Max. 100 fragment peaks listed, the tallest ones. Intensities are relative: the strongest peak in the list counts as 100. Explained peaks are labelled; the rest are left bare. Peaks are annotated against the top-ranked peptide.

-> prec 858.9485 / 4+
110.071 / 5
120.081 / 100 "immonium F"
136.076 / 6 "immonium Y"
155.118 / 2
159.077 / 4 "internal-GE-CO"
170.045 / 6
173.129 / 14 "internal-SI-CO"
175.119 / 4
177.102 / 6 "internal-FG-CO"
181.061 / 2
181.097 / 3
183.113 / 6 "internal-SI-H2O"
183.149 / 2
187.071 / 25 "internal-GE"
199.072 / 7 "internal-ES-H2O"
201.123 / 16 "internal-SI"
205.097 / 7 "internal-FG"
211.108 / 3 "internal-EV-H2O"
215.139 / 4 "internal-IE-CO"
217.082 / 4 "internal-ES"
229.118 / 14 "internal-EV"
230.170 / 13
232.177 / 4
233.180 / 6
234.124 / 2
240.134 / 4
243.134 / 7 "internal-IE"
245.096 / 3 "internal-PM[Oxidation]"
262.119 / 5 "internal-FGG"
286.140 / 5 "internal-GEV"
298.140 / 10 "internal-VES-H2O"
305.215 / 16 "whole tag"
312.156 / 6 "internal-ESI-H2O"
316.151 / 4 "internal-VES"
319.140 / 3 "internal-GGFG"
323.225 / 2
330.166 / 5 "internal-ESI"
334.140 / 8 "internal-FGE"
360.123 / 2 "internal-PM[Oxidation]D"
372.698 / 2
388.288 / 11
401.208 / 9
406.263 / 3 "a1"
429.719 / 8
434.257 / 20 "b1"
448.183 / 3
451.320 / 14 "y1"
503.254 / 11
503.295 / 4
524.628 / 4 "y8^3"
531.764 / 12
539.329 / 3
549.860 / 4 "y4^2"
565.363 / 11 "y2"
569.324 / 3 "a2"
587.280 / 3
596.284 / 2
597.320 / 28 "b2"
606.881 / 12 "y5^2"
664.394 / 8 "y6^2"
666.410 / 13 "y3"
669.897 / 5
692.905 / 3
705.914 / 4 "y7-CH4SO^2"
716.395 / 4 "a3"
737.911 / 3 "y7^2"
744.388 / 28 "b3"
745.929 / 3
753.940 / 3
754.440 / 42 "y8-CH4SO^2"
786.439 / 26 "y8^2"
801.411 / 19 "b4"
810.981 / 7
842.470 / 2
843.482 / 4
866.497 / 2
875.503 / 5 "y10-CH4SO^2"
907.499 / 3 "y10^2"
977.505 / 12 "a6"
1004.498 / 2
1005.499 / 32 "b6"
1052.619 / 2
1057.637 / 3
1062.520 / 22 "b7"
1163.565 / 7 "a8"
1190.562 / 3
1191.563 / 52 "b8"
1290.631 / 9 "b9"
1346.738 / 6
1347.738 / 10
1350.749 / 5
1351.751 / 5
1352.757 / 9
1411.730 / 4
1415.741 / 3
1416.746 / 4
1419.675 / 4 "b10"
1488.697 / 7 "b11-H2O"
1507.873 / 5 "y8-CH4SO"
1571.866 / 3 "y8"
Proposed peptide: [TMTpro]-EYFGGFGEVESIELPM[Oxidation]DNK[TMTpro]TNK[TMTpro]
Reliability: high, 99%
PTMs: a TMTpro tag on the N-terminus, oxidation on M16, a TMTpro tag on K19 and a TMTpro tag on K22
Error: -2.7 ppm
Matched intensity: 77%
From protein: Heterogeneous nuclear ribonucleoprotein D0 (HNRNPD, Q14103)
Organism: Homo sapiens
Neutral mass: 3431.765 Da
Order taken from the database: G5-F6, S11-I12, E13-L14

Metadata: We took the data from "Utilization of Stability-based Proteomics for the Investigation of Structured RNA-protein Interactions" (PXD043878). In terms of species, the sample is from Homo sapiens. Sample conditions: strain: LNCaP; material: nuclear lysate. The proteins were cleaved with trypsin. Note that the data were acquired on Orbitrap Exploris 480 with HCD fragmentation.